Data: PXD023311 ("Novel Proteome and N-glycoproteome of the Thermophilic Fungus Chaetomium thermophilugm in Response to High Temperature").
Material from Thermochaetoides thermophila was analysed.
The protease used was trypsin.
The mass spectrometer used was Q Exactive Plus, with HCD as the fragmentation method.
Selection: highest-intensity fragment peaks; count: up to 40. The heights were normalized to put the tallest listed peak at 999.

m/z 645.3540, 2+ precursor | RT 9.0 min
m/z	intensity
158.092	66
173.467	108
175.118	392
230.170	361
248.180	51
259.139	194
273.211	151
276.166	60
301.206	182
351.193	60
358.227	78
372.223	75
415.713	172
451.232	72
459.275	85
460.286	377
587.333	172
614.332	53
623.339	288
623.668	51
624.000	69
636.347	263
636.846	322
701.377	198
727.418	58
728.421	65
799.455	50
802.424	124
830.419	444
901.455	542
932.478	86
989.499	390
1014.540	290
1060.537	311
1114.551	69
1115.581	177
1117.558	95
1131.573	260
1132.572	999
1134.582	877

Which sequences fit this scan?
(tmt)-AGTQNEALTR - secure, 99%

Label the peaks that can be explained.
158.092: y(1)-NH3; 175.118: y(1); 230.170: whole tag; 259.139: y(2)-NH3; 273.211: a(1); 276.166: y(2); 301.206: b(1); 358.227: b(2); 372.223: y(3)-NH3; 459.275: b(3); 460.286: y(4); 587.333: b(4); 636.347: precursor-H2O(2+); 636.846: precursor-H2O(2+) iso1; 701.377: b(5); 802.424: a(6); 830.419: b(6); 901.455: b(7); 932.478: y(8); 989.499: y(9); 1014.540: b(8); 1115.581: b(9)

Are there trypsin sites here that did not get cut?
No missed sites.

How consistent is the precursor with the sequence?
m/z (calc) = 645.3542; error = -0.3 ppm.